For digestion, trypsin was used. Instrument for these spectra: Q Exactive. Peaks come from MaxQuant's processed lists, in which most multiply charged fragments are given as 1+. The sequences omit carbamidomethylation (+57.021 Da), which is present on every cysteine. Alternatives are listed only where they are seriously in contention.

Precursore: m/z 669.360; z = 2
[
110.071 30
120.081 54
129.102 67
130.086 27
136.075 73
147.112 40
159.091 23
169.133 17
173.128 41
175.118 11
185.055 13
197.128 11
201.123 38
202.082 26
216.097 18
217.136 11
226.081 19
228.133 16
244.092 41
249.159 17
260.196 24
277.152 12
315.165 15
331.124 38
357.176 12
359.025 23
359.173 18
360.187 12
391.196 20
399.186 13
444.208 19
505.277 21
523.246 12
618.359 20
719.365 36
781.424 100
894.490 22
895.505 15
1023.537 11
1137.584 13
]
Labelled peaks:
- y1-H2O, 129.102
- y1-NH3, 130.086
- Y immonium, 136.075
- y1, 147.112
- a2, 173.128
- b2, 201.123
- SN internal, 202.082
- NE-CO internal, 216.097
- NE-H2O internal, 226.081
- LN internal, 228.133
- NE internal, 244.092
- IY-CO internal, 249.159
- y2, 260.196
- IY internal, 277.152
- b3, 315.165
- SNE internal, 331.124
- NEI internal, 357.176
- LNM internal, 359.173
- YLN internal, 391.196
- b4, 444.208
- y4, 505.277
- y5, 618.359
- y6, 781.424
- y8, 1023.537
- y9, 1137.584
Proposed sequence: ISNEIYLNMLK [99%]
Molecular formula: C60H100N14O18S
Explained intensity: 71%
Observed mass: 1336.705 Da